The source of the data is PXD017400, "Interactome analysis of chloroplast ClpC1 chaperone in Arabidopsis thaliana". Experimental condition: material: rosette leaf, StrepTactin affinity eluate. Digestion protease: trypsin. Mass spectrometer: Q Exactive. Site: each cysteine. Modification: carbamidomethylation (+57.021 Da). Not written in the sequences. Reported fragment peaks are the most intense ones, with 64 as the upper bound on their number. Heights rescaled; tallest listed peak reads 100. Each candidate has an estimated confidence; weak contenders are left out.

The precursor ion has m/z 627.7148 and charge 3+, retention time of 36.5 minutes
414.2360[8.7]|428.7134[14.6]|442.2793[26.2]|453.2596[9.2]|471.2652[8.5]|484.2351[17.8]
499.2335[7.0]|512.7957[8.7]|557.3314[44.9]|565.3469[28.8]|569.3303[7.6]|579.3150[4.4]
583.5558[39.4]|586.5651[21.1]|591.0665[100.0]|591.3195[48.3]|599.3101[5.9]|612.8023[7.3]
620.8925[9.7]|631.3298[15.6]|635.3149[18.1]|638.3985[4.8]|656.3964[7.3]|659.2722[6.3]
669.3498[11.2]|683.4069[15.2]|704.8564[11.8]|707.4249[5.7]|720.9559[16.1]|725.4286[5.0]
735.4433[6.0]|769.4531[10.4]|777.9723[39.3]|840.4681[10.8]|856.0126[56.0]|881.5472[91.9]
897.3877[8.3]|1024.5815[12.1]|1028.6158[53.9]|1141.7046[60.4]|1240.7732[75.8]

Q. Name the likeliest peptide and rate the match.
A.
#1 AVGVNSIVLFPKVPEALK - 99%

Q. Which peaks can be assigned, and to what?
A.
557.3314	y5
656.3964	y6
881.5472	y8
1028.6158	y9
1141.7046	y10
1240.7732	y11
620.8925	y11++
720.9559	y13++
777.9723	y14++
856.0126	y16++
638.3985	y6-H2O
769.4531	y14-NH3++
414.2360	internal-VNSI

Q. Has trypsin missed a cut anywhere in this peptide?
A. The peptide has 1, after K12.

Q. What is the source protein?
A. Delta-aminolevulinic acid dehydratase 1, chloroplastic (HEMB1, Q9SFH9), residues 170 to 187; the same sequence is also encoded elsewhere (other genes: 1).

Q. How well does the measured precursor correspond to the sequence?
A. m/z (calc) = 627.7118; error = +4.8 ppm.